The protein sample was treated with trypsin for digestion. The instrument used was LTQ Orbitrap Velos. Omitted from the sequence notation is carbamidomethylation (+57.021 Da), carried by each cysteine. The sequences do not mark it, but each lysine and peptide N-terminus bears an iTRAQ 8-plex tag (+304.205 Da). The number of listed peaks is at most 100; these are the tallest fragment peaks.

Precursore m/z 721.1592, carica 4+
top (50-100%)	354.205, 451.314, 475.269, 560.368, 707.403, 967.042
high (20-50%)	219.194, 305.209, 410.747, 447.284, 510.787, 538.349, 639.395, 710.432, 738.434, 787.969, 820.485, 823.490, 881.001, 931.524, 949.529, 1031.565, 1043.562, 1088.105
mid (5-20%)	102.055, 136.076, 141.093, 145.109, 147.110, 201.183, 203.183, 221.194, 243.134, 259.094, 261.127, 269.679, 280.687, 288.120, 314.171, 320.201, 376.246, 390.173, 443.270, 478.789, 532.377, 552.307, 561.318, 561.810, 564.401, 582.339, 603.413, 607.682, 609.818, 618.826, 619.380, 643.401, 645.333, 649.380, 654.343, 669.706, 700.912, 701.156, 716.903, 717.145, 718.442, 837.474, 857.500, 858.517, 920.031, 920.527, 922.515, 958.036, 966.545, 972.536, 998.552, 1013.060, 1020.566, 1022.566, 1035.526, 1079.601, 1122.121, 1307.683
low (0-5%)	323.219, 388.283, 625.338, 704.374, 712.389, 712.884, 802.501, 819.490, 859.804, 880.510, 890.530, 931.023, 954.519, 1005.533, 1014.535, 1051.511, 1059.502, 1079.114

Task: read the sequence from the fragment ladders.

Precursor m/z 721.1592, charge 4+, neutral mass 2880.608 Da.

y ions in order from the C-terminus, measured from water plus a proton (19.018):
y1 451.314: +432.296 = K(+304.21)
y2 538.349: +87.035 = S
y3 639.395: +101.046 = T
y4 710.432: +71.037 = A
y5 857.500: +147.068 = F
y ion 1043.562: +186.062 = a gap (could be W, or A + D, or E + G, in either order)
Last y ion to whole peptide (MH+): 1838.05 = a stretch of undetermined residues

Reading the b ions from the N-terminus, with a proton (1.007) as the start:
b1 376.246: +375.239 = A with the terminal +304.21
b2 447.284: +71.038 = A
b3 560.368: +113.084 = L/I
b4 707.403: +147.035 = M(+15.99)
b5 820.485: +113.082 = L/I
b6 949.529: +129.044 = E
b7 1020.566: +71.037 = A
b ion 1307.683: +287.117 = a gap (could be T + W, in either order)

b 1307.683 plus y 1043.562 differs from the neutral mass plus two protons by 531.38 = a gap (could be K(+304.21) + V, in either order)

These steps get as far as AALM[Oxidation]LEA(287.117 Da)(531.38 Da)(186.062 Da)FATSK, leaving the gaps open. Read L as L or I.

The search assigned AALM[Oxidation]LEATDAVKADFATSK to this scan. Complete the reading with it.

TDA weighs 287.112, for the gap of 287.117.
VK[iTRAQ8plex] weighs 531.369, for the gap of 531.38.
AD weighs 186.064, for the gap of 186.062.
The whole peptide comes to 2880.603 Da, against 2880.608 measured.

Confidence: firm, 99%
Matched peaks: [(451.314, "y1"), (538.349, "y2"), (269.679, "y2(2+)"), (639.395, "y3"), (320.201, "y3(2+)"), (710.432, "y4"), (857.500, "y5"), (1043.562, "y7"), (738.434, "y8(2+)"), (787.969, "y9(2+)"), (823.490, "y10(2+)"), (881.001, "y11(2+)"), (931.524, "y12(2+)"), (967.042, "y13(2+)"), (1031.565, "y14(2+)"), (1088.105, "y15(2+)"), (376.246, "b1"), (447.284, "b2"), (560.368, "b3"), (707.403, "b4"), (820.485, "b5"), (949.529, "b6"), (1020.566, "b7"), (1307.683, "b10"), (920.031, "b12(2+)"), (1013.060, "b14(2+)"), (954.519, "y6-H2O"), (922.515, "y12-H2O(2+)"), (958.036, "y13-H2O(2+)"), (1022.566, "y14-H2O(2+)"), (1079.601, "y15-NH3(2+)"), (643.401, "b4-CH4SO"), (532.377, "a3"), (716.903, "precursor-NH3(4+)"), (243.134, "int. LE"), (261.127, "int. LM[Oxidation]"), (288.120, "int. ATD"), (314.171, "int. LEA"), (603.413, "int. AVK"), (718.442, "int. DAVK"), (102.055, "imm(E)"), (305.209, "tag ion"), (920.527, "b12(2+) iso1")]